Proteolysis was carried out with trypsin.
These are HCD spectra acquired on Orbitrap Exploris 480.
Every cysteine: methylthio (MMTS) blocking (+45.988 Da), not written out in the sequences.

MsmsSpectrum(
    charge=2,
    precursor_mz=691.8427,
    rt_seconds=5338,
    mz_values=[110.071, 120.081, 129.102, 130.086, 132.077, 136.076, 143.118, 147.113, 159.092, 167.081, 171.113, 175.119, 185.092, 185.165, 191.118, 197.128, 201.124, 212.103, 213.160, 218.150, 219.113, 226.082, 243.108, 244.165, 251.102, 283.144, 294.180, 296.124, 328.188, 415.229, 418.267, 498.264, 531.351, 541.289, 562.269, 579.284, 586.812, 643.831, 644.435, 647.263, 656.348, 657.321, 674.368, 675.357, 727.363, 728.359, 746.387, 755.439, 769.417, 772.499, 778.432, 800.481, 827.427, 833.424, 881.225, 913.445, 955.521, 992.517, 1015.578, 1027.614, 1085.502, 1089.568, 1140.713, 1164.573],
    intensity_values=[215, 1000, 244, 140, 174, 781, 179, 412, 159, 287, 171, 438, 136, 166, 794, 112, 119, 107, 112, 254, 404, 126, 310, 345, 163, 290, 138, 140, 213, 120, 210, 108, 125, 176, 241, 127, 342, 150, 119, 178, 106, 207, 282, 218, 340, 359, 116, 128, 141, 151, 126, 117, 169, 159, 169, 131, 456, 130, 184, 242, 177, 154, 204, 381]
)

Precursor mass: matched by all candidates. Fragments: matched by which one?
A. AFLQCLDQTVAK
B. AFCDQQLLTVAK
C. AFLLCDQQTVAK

It is B, AFCDQQLLTVAK. The number of matched b and y ions is 5 for A, 9 for B and 5 for C.

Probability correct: 0.99
Peaks accounted for: {"120.081": "imm. F", "129.102": "y1-H2O", "130.086": "y1-NH3", "147.113": "y1", "191.118": "a2", "201.124": "y2-NH3", "218.150": "y2", "219.113": "b2", "418.267": "y4", "531.351": "y5", "644.435": "y6", "772.499": "y7", "1015.578": "y9", "1164.573": "y10"}